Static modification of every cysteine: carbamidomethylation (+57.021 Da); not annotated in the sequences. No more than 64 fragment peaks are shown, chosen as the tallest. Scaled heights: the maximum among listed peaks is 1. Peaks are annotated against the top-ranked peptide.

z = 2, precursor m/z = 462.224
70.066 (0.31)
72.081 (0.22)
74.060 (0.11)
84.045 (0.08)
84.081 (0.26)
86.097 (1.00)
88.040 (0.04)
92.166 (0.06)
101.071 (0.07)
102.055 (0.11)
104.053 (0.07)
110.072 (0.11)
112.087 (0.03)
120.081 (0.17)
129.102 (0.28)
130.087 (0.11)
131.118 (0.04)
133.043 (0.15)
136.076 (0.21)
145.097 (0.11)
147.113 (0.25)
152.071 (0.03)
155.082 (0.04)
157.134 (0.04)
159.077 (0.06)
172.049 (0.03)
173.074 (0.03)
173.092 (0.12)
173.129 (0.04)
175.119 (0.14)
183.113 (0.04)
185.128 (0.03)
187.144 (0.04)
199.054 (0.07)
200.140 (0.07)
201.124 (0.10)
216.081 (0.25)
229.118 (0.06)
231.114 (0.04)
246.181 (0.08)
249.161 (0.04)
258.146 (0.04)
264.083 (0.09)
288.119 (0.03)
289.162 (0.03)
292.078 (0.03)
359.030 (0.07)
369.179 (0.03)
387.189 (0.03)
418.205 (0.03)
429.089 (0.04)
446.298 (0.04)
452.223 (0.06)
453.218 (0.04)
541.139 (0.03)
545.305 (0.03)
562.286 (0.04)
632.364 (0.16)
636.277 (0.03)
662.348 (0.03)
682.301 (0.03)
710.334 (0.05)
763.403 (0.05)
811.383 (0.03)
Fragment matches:
129.10 → y1-18
84.08 → K-17 immonium
147.11 → y1
72.08 → V immonium
632.36 → y6
133.04 → a1
130.09 → y1-17
74.06 → T immonium
264.08 → a2
246.18 → y2
104.05 → M immonium
763.40 → y7
446.30 → y4
453.22 → parent-18^2+
88.04 → D immonium
387.19 → ADTV internal
292.08 → b2
288.12 → ADT internal
Interpretation: CMADTVVK
Confidence: 0.99
Mods: only the fixed ones
Formula: C37H66N10O13S2
Intensity explained: 33%
Bond coverage: 5 of 7
Source protein: MICOS complex subunit Mic10 (Micos10, Q7TNS2)
Organism: Mus musculus
Precursor neutral mass: 922.433 Da
Order not shown by the fragments: A3-D4, T5-V6

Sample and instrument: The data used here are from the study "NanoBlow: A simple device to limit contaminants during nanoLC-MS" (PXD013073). Biological source: Mus musculus. Whole mouse brain lysed in SDC, reduced/alkylated, trypsin digested, HLB-SPE cleanup; Easy-nLC 1000 with 7 cm C18-AQ column, 12 or 120 min gradients, Q Exactive positive mode, top-15 DDA HCD. Sample conditions: material: brain tryptic digest; dose: 100 ng peptide injected. The peptides come from proteins digested with trypsin. The instrument in this experiment was Q Exactive; ions were fragmented by HCD.